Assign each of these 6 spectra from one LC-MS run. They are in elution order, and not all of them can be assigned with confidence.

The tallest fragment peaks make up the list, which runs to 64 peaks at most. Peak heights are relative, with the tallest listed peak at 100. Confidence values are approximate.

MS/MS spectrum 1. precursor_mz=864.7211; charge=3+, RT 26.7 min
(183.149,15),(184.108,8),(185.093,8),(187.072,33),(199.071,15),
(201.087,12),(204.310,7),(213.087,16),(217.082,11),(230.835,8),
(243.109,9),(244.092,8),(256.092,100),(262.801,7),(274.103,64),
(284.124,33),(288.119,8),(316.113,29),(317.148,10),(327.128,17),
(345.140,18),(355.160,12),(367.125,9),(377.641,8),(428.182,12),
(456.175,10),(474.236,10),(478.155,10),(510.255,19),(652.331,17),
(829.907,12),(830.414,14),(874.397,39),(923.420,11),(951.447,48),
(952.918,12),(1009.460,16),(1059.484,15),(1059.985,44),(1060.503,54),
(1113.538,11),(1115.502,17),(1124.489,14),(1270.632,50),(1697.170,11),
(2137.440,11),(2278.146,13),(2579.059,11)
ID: GTDAETDGGEENQPISVGAC[Carbamidomethyl]ASNRR via the M+1 peak
Reliability: 60%
Alternatives: n/a
Matched peaks: 187.072 int DA; 199.071 int TD-H2O; 201.087 int AE; 217.082 int TD; 243.109 int NQ; 244.092 int EN; 256.092 b3-H2O; 274.103 b3; 288.119 int TDA; 316.113 int DAE; 317.148 a4; 327.128 b4-H2O; 345.140 b4; 456.175 b5-H2O; 829.907 y15 2+; 830.414 y15 2+ iso1; 874.397 y8-NH3; 951.447 y18 2+; 1059.484 y20 2+; 1059.985 y20 2+ iso1; 1060.503 y10-NH3; 1115.502 y21-NH3 2+; 1270.632 y12-NH3

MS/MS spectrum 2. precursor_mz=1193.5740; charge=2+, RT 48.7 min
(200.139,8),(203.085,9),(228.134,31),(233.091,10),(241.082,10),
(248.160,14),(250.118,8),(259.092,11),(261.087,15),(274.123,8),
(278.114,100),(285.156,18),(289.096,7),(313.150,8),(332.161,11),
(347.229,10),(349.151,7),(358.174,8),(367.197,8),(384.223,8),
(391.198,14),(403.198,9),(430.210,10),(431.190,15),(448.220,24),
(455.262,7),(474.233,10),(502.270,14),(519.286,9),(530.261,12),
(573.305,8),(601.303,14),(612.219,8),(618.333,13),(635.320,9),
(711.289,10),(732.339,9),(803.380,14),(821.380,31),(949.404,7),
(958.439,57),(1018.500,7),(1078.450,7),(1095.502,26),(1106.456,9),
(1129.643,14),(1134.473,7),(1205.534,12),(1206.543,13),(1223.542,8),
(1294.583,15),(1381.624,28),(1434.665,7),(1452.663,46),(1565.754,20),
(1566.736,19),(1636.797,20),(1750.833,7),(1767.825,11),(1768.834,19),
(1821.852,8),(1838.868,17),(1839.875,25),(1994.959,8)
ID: YNIGVAMAIASAQHHGEC[Carbamidomethyl]GAVTK via the M+1 peak
Reliability: 99%
Alternatives: n/a
Matched peaks: 200.139 int NI-CO; 203.085 int AM; 228.134 int NI; 248.160 y2; 250.118 a2; 261.087 b2-NH3; 274.123 int AMA; 278.114 b2; 285.156 int NIG; 289.096 int C[Carbamidomethyl]GA; 347.229 y3; 358.174 int ASAQ; 384.223 int NIGV; 391.198 b3; 430.210 b4-H2O; 431.190 b4-NH3; 448.220 b4; 530.261 b5-NH3; 601.303 b6-NH3; 618.333 b6; 635.320 y6; 732.339 b7-NH3; 803.380 b8-NH3; 821.380 y8; 958.439 y9; 1095.502 y10; 1205.534 y11-H2O; 1206.543 y11-NH3; 1294.583 y12; 1381.624 y13; 1434.665 y14-H2O; 1452.663 y14; 1565.754 y15; 1636.797 y16; 1750.833 b17; 1767.825 y17; 1768.834 y17 iso1; 1821.852 y18-NH3; 1838.868 y18; 1839.875 y18 iso1; 1994.959 y20

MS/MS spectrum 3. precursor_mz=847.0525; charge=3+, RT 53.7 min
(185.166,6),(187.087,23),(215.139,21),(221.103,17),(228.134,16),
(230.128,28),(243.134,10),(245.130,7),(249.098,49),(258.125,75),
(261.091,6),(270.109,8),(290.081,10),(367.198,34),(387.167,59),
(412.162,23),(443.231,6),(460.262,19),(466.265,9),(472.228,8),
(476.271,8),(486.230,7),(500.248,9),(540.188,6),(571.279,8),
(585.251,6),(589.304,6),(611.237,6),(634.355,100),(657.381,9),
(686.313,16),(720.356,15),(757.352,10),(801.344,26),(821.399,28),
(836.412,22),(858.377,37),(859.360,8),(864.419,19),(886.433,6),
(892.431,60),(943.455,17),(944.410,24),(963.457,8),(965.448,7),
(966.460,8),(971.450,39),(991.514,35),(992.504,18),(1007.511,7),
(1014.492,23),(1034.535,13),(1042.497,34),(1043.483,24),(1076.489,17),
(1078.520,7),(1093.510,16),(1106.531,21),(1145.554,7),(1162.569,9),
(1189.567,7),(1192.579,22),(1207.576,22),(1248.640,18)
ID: SAQRNEDGLAC[Carbamidomethyl]ETDVATMEWVR via the M+1 peak
Reliability: 99%
Alternatives: n/a
Matched peaks: 270.109 b3-NH3; 443.231 b4; 460.262 y3; 486.230 b9 2+; 589.304 y4; 686.313 b6; 720.356 y5; 801.344 b7; 821.399 y6; 858.377 b8; 859.360 b16 2+; 892.431 y7; 943.455 a9; 971.450 b9; 991.514 y8; 1014.492 a10; 1042.497 b10; 1106.531 y9; 1189.567 y10-H2O; 1207.576 y10

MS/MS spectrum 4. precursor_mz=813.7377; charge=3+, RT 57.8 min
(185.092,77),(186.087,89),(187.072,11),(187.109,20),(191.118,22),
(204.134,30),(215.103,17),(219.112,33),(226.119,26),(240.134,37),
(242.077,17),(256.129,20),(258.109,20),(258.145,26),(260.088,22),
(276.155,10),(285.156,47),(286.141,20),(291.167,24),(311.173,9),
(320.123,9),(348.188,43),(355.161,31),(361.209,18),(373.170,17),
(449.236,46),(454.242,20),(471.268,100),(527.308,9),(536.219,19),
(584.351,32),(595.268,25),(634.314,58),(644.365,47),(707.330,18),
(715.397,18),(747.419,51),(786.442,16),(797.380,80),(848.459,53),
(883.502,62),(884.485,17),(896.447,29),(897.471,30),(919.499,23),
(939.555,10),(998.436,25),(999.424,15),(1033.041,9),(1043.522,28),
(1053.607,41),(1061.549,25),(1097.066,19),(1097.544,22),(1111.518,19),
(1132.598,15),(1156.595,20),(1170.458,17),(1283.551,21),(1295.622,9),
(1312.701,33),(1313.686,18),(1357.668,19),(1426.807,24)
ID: NAVDAAFDGQHGVLFVYGQTGSGK via the M+1 peak
Reliability: 80%
Alternatives: NAVDAAFDGQ[Deamidated]HGVLFVYGQTGSGK (prob. 5%)
The extra dalton could be deamidation or an isotope peak.
Matched peaks (top candidate): 186.087 b2; 187.109 y2-NH3; 204.134 y2; 258.109 int DAA; 285.156 b3; 286.141 int AVD; 291.167 y3; 320.123 int FDG; 348.188 y4; 449.236 y5; 634.314 y7; 797.380 y8; 896.447 y9; 1043.522 y10; 1156.595 y11; 1312.701 y13

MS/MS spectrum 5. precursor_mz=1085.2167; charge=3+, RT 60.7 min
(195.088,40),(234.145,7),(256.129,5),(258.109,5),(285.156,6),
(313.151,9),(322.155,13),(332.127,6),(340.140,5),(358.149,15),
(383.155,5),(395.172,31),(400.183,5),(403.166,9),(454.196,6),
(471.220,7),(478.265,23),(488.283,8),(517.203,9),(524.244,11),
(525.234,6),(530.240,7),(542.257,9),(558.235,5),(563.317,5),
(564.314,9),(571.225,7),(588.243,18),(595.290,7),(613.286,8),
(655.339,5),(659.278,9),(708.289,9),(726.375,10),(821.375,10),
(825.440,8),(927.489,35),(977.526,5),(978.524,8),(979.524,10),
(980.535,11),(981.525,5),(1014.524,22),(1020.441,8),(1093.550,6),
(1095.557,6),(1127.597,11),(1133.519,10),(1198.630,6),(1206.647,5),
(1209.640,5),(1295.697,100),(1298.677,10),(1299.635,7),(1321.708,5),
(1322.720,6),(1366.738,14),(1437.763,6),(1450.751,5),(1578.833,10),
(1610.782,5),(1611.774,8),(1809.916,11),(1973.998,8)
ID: AAAQEAALVEATTAPSM[Oxidation]ANAAPALSPAAAELAER via the M+2 peak
Reliability: 90%
Alternatives: n/a
Matched peaks: 256.129 int APS; 258.109 int QE; 332.127 int PSM[Oxidation]; 400.183 int AAQE; 403.166 int APSM[Oxidation]; 454.196 b5-NH3; 471.220 b5; 488.283 y4; 517.203 int PSM[Oxidation]AN; 524.244 b6-H2O; 525.234 b6-NH3; 542.257 b6; 564.314 y11 2+; 588.243 int PSM[Oxidation]ANA; 595.290 b7-H2O; 613.286 b7; 726.375 b8; 825.440 b9; 927.489 y9; 1014.524 y10; 1127.597 y11; 1198.630 y12; 1295.697 y13; 1298.677 b14; 1366.738 y14; 1437.763 y15; 1611.774 b17-H2O

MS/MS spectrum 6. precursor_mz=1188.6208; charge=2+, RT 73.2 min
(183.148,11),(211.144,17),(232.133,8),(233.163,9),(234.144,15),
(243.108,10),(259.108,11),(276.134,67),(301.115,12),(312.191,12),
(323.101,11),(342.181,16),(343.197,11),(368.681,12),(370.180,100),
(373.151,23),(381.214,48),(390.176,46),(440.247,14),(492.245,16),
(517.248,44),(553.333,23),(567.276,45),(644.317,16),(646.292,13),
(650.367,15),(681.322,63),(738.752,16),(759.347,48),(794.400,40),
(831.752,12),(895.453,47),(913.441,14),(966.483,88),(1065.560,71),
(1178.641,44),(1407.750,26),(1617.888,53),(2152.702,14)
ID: C[Pyro-carbamidomethyl]LIFQNPLTQIVATINGEFSK
Reliability: 70%
Alternatives: n/a
Matched peaks: 183.148 int PL-CO; 211.144 int PL; 234.144 y2; 243.108 int QN; 276.134 int FQ; 301.115 int NGE; 312.191 int PLT; 342.181 a3; 343.197 int LTQ; 370.180 b3; 381.214 y3; 390.176 int FQN; 440.247 int PLTQ; 492.245 y4-H2O; 517.248 b4; 553.333 int PLTQI; 567.276 y5; 681.322 y6; 759.347 b6; 794.400 y7; 895.453 y8; 966.483 y9; 1065.560 y10; 1178.641 y11; 1407.750 y13; 1617.888 y15

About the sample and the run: The sample was obtained from Leishmania mexicana MHOM/GT/2001/U1103. The sample: strain: MHOM/GT/2001/U1103 Cas9 T7; material: flagellar skeletons (axonemes) of promastigotes; genotype: parental (Cas9 T7); extract: detergent- and salt-insoluble flagellar skeleton fraction. Protease used: trypsin. How were the spectra acquired? On Q Exactive, using HCD.